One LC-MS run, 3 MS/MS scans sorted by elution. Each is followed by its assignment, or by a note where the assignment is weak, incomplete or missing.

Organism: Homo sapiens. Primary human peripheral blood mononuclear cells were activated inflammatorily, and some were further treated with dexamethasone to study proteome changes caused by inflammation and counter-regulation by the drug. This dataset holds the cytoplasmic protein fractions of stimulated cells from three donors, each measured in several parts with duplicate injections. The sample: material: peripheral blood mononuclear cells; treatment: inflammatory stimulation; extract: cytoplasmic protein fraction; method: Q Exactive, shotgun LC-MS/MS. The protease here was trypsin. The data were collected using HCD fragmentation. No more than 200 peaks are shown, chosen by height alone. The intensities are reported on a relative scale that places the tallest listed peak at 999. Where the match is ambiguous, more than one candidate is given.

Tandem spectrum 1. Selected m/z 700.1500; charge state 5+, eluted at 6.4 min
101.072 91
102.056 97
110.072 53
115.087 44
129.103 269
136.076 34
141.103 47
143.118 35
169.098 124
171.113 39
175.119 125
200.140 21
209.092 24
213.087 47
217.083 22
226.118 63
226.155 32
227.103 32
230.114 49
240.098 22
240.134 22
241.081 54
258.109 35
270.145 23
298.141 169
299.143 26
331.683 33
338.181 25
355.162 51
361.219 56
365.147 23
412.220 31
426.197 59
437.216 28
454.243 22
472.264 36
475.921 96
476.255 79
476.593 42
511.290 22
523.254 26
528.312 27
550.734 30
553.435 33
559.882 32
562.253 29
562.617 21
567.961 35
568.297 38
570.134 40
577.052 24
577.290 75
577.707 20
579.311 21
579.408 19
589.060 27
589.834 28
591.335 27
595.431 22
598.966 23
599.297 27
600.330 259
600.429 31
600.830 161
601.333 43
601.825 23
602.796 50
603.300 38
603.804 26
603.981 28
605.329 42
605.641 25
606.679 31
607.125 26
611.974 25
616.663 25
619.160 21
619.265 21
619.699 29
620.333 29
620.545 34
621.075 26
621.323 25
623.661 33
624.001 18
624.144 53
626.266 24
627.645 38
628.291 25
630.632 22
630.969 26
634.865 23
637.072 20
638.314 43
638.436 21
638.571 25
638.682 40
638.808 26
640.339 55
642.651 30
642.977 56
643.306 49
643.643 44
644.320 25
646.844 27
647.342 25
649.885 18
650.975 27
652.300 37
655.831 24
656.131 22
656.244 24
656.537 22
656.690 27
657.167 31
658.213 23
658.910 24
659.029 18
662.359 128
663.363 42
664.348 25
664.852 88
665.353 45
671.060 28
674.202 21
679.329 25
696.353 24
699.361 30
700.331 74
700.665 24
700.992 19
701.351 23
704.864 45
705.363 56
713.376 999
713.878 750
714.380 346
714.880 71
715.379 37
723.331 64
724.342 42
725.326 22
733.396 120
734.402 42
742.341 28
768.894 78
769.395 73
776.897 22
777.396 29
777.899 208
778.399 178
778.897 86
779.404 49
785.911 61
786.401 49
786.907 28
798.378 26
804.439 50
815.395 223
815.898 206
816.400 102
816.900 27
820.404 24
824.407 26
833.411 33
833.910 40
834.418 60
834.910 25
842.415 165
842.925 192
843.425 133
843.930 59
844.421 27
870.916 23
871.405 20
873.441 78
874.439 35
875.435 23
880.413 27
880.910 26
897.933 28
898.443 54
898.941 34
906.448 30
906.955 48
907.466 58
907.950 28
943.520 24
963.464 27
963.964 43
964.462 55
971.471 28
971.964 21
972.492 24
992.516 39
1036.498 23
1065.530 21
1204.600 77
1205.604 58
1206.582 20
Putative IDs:
  KATQVGEKTPKDESANQEEPEARVPAQSESVR at M+1 (40%)
  KATQVGEKTPKDESANQ[Deamidated]EEPEARVPAQSESVR (25%)
  KATQVGEKTPKDESAN[Deamidated]QEEPEARVPAQSESVR (25%)
Species: Homo sapiens
Precursor neutral mass: 3495.714 Da (M+1 peak)
Marked peaks (best match):
175.119 → y(1)
361.219 → y(3)
577.290 → y(5)
705.363 → y(6)
873.441 → y(8)
437.216 → y(8) 2+
600.330 → y(11) 2+
664.852 → y(12) 2+
713.376 → y(13) 2+
475.921 → y(13) 3+
777.899 → y(14) 2+
842.415 → y(15) 2+
906.448 → y(16) 2+
963.464 → y(17) 2+
642.651 → y(17) 3+
200.140 → b(2)
528.312 → b(5)
943.520 → b(9)
472.264 → b(9) 2+
785.911 → b(15) 2+
842.925 → b(16) 2+
906.955 → b(17) 2+
971.471 → b(18) 2+
907.466 → b(25) 3+
591.335 → y(11)-H2O 2+
704.864 → y(13)-NH3 2+
768.894 → y(14)-H2O 2+
833.411 → y(15)-H2O 2+
897.933 → y(16)-NH3 2+
412.220 → b(4)-NH3
511.290 → b(5)-NH3
776.897 → b(15)-H2O 2+
777.396 → b(15)-NH3 2+
833.910 → b(16)-H2O 2+
834.418 → b(16)-NH3 2+
898.443 → b(17)-NH3 2+
696.353 → parent-H2O 5+
141.103 → int PA-CO
169.098 → int PA
209.092 → int EP-H2O
217.083 → int ES
226.155 → int PK
227.103 → int EP
230.114 → int TQ
240.098 → int QE-H2O
258.109 → int QE
298.141 → int PEA
454.243 → int PEAR
628.291 → int PKDESA
101.072 → imm Q
102.056 → imm E
299.143 → int PEA M+1
476.255 → y(13) 3+ M+1
476.593 → y(13) 3+ M+2
600.830 → y(11) 2+ M+1
601.333 → y(11) 2+ M+2
665.353 → y(12) 2+ M+1
713.878 → y(13) 2+ M+1
714.380 → y(13) 2+ M+2
714.880 → y(13) 2+ M+3
769.395 → y(14)-H2O 2+ M+1
778.399 → y(14) 2+ M+1
778.897 → y(14) 2+ M+2
779.404 → y(14) 2+ M+3
843.425 → b(16) 2+ M+1
843.930 → b(16) 2+ M+2
874.439 → y(8) M+1
875.435 → y(8) M+2
898.941 → b(17)-NH3 2+ M+1
963.964 → y(17) 2+ M+1
964.462 → y(17) 2+ M+2
971.964 → b(18) 2+ M+1

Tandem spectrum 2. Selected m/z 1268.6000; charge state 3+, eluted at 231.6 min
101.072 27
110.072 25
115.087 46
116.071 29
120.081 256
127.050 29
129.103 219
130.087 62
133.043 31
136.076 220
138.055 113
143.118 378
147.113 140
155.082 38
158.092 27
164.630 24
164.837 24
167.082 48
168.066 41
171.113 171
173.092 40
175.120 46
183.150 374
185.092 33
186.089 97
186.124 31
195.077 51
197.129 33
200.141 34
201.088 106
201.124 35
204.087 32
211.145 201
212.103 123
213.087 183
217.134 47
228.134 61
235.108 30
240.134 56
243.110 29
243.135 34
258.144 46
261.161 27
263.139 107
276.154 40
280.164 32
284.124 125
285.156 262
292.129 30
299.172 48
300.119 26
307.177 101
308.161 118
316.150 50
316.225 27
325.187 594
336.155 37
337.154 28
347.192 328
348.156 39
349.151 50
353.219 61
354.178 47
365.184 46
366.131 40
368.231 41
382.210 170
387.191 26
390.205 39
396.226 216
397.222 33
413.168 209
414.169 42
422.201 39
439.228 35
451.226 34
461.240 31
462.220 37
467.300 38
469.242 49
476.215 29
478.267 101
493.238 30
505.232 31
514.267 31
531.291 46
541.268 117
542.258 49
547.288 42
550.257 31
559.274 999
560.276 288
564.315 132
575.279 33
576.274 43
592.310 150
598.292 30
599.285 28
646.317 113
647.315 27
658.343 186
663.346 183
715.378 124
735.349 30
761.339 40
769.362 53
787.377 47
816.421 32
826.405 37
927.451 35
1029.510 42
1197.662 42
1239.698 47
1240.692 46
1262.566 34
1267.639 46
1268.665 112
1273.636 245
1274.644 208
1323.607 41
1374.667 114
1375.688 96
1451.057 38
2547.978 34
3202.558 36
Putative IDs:
  GLNPLNAYSDLAEFLETEC[Carbamidomethyl]YQTPFNKEVPDAEK at M+1 (75%)
  GLNPLNAYSDLAEFLETEC[Carbamidomethyl]YQ[Deamidated]TPFNKEVPDAEK (10%)
Species: Homo sapiens
Precursor neutral mass: 3802.778 Da (M+1 peak)
Marked peaks (best match):
147.113 → y(1)
276.154 → y(2)
347.192 → y(3)
462.220 → y(4)
559.274 → y(5)
658.343 → y(6)
787.377 → y(7)
1029.510 → y(9)
1273.636 → y(11)
1374.667 → y(12)
171.113 → b(2)
285.156 → b(3)
382.210 → b(4)
129.103 → y(1)-H2O
130.087 → y(1)-NH3
258.144 → y(2)-H2O
541.268 → y(5)-H2O
769.362 → y(7)-H2O
365.184 → b(4)-NH3
478.267 → b(5)-NH3
592.310 → b(6)-NH3
663.346 → b(7)-NH3
826.405 → b(8)-NH3
143.118 → a(2)
1262.566 → parent-NH3 3+
158.092 → int NA-CO
173.092 → int AE-CO
183.150 → int PL-CO
185.092 → int PD-CO
186.089 → int NA
197.129 → int VP
200.141 → int LN-CO
201.088 → int AE
211.145 → int PL
212.103 → int NP
213.087 → int PD
228.134 → int LN
235.108 → int AY
243.135 → int LE
261.161 → int FL
284.124 → int PDA
292.129 → int YQ
299.172 → int LNA
316.150 → int SDL
325.187 → int LNP
348.156 → int AEF
349.151 → int NAY
366.131 → int YSD
390.205 → int EFL
396.226 → int PLNA
413.168 → int PDAE
439.228 → int NPLN
461.240 → int LAEF
646.317 → int PLNAYS
715.378 → int PFNKEV
101.072 → imm Q
120.081 → imm F
133.043 → imm C(cam)
136.076 → imm Y
414.169 → int PDAE M+1
560.276 → y(5) M+1
647.315 → int PLNAYS M+1
1274.644 → y(11) M+1

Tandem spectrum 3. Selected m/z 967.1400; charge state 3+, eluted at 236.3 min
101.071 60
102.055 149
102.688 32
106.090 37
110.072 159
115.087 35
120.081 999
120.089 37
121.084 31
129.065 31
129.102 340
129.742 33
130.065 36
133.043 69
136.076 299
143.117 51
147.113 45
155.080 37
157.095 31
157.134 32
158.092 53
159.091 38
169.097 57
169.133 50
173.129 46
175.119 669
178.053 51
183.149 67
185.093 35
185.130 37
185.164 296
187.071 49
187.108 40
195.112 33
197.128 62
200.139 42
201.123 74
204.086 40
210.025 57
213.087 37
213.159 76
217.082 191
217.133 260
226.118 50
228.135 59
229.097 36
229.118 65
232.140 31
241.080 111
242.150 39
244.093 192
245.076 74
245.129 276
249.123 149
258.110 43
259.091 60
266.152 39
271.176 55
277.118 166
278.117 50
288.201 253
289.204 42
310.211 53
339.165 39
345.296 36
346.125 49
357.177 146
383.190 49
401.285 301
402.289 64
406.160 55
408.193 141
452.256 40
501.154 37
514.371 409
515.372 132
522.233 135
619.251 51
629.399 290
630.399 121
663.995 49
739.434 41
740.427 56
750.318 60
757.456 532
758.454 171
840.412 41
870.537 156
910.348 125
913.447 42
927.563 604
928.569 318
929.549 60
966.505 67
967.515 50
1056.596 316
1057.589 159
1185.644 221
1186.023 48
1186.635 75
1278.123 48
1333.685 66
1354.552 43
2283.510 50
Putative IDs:
  IVPFYNGGNC[Carbamidomethyl]VTDEFEEGIQDIILR at M+1 (85%)
Explained intensity: 75%
Cleavages seen: 12 of 24
Species: Homo sapiens
Precursor neutral mass: 2898.398 Da (M+1 peak)
Marked peaks:
175.119 → y(1)
288.201 → y(2)
401.285 → y(3)
514.371 → y(4)
629.399 → y(5)
757.456 → y(6)
870.537 → y(7)
927.563 → y(8)
1056.596 → y(9)
1185.644 → y(10)
213.159 → b(2)
310.211 → b(3)
158.092 → y(1)-NH3
271.176 → y(2)-NH3
739.434 → y(6)-H2O
740.427 → y(6)-NH3
185.164 → a(2)
169.133 → int VP-CO
173.129 → int VT-CO
187.071 → int EG
197.128 → int VP
201.123 → int VT
217.082 → int TD
217.133 → int PF-CO
229.118 → int DI
241.080 → int EE-H2O
242.150 → int IQ
244.093 → int QD
245.076 → int DE
245.129 → int PF
249.123 → int EF-CO
259.091 → int EE
277.118 → int EF
346.125 → int TDE
357.177 → int IQD
406.160 → int EFE
408.193 → int PFY
522.233 → int PFYN
101.071 → imm Q
102.055 → imm E
120.081 → imm F
133.043 → imm C(cam)
136.076 → imm Y
121.084 → imm F M+1
289.204 → y(2) M+1
402.289 → y(3) M+1
515.372 → y(4) M+1
630.399 → y(5) M+1
758.454 → y(6) M+1
928.569 → y(8) M+1